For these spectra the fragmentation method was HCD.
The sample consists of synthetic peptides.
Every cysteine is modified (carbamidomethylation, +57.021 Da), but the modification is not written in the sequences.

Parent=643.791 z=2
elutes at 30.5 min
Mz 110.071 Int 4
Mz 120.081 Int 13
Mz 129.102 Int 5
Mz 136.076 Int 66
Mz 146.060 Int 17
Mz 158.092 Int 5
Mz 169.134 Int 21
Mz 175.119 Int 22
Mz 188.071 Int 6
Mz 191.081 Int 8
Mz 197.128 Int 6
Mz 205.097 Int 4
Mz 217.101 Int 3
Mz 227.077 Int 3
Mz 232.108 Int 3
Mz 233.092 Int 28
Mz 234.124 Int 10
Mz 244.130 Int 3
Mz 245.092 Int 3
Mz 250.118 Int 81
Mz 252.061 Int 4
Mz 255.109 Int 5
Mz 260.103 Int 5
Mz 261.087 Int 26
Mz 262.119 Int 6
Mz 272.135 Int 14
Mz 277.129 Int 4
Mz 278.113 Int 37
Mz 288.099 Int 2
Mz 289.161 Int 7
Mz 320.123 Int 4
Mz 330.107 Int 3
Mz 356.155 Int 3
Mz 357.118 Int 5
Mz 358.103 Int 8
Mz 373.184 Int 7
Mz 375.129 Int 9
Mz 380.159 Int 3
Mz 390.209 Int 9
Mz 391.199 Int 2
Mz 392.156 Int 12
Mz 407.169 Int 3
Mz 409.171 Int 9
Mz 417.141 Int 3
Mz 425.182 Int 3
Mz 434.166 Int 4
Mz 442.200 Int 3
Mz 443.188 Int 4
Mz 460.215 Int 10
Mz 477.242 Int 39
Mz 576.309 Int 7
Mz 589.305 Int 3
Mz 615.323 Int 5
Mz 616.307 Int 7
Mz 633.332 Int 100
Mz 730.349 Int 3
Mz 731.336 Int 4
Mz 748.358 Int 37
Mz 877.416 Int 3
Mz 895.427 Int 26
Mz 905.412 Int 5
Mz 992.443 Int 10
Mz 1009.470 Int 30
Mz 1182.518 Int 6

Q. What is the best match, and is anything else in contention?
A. {"NYNFDGVSTNR": "near certain, 99%"}

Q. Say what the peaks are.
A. {"y1": 175.119, "y2": 289.161, "y3": 390.209, "y4": 477.242, "y5": 576.309, "y6": 633.332, "y7": 748.358, "y8": 895.427, "y9": 1009.470, "b2": 278.113, "b3": 392.156, "y1-NH3": 158.092, "y2-NH3": 272.135, "y3-NH3": 373.184, "y4-NH3": 460.215, "y6-H2O": 615.323, "y6-NH3": 616.307, "y7-H2O": 730.349, "y7-NH3": 731.336, "y8-H2O": 877.416, "y9-NH3": 992.443, "b2-H2O": 260.103, "b2-NH3": 261.087, "b3-NH3": 375.129, "a2": 250.118, "int. NF-CO": 234.124, "int. GVS": 244.130, "int. NF": 262.119, "int. FDG": 320.123, "int. YNF": 425.182, "int. NFDG": 434.166, "immonium F": 120.081, "immonium Y": 136.076}

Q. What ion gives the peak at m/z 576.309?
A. The peak at m/z 576.309 comes from y5, that is, the last 5 residues (VSTNR), charge 1+.

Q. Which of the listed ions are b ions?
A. b2 and b3.

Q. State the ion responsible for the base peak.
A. m/z 633.332 = y6; the last 6 residues (GVSTNR), charge 1+.

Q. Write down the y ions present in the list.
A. y1, y2, y3, y4, y5, y6, y7, y8 and y9.